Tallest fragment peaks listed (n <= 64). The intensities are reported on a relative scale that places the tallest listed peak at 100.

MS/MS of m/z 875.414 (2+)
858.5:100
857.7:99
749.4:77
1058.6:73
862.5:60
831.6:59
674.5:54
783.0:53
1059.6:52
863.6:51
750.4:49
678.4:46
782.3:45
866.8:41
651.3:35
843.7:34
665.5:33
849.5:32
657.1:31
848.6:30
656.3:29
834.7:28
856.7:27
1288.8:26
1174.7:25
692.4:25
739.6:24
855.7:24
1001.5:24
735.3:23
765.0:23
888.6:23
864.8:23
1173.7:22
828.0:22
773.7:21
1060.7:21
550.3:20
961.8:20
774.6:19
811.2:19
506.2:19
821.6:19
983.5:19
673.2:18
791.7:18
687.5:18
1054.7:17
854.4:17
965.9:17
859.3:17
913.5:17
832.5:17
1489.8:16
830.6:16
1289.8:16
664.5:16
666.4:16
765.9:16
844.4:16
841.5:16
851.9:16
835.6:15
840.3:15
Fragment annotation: 550.3 -> y6, 678.4 -> y7, 749.4 -> y8, 862.5 -> y9, 1058.6 -> y11, 1173.7 -> y12, 782.3 -> y16²⁺, 692.4 -> b7, 888.6 -> b9, 1001.5 -> b10, 1489.8 -> b15, 983.5 -> b10-H2O, 1054.7 -> b11-H2O, 866.8 -> p-H2O²⁺, 1059.6 -> y11 isotope
Likeliest peptide: SVSTSDDPVLAQM[+15.9949]AAGGK, probability 0.99
Modified residues: oxidation on M13; Chemical formula: C71H120N20O29S; Calculated monoisotopic mass: 1748.8251 Da; Backbone bonds with an ion: 8 of 17; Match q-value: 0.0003; Measured neutral mass: 1748.813 Da; Stretches of unproven order: S1-V2, S3-D6, P8-V9, M13-A15, G16-K18

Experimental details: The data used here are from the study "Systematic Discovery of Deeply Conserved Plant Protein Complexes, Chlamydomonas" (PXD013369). This one is from Chlamydomonas reinhardtii. Experimental condition: run type: fraction series; strain: UTEX 2337 (cell wall-less); material: whole cells; extract: nuclear extract (CelLytic PN kit); method: size exclusion fractionation (BioSep-SEC-s4000), Orbitrap Fusion; fraction: 34. Digestion of the proteins employed trypsin. MS2 resolution: low (0.5 m/z tolerance).